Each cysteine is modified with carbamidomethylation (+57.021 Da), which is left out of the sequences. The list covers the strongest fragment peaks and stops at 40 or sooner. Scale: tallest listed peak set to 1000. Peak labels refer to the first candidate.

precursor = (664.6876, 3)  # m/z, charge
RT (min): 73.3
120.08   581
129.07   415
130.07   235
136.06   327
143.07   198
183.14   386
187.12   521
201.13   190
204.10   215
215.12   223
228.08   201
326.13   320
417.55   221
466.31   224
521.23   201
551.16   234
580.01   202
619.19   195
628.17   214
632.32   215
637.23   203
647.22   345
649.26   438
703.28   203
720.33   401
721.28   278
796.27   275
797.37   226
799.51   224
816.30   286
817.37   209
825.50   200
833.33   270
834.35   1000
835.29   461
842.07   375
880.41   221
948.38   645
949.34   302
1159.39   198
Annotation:
204.10  y2
521.23  y5
649.26  y6
720.33  y7
833.33  y8
948.38  y9
834.35  b7
1159.39  b10
637.23  b11^2+
129.07  y1-18
632.32  y6-17
703.28  y7-17
816.30  b7-18
143.07  a2
417.55  b7^2+ or y8^2+
466.31  b8^2+ or y9-17^2+
580.01  y11^2+ or b10^2+
120.08  imm F
136.06  imm Y
835.29  b7 M+1
949.34  y9 M+1
Peptide call: LGYKDEQPIDIAQGFIGK [fairly confident, 90%]
Mods: none
Error: +2.3 ppm
Share of listed intensity explained: 59%
Protein match: DUF885 domain-containing protein (A0A913XIH7)
Protein's organism: Exaiptasia diaphana
Precursor neutral mass: 1991.041 Da
Residues the ladder does not order: L1-Q7, P8-I9, G14-I16, G17-K18

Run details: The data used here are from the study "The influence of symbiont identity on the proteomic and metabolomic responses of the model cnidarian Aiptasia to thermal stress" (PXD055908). The sample was taken from Exaiptasia diaphana. The sample: material: host tissue fraction (symbionts removed). Cleavage enzyme: trypsin. The instrument was Orbitrap Fusion Lumos, and the fragmentation method was HCD. Low-resolution MS/MS; allow 0.5 m/z on fragment masses.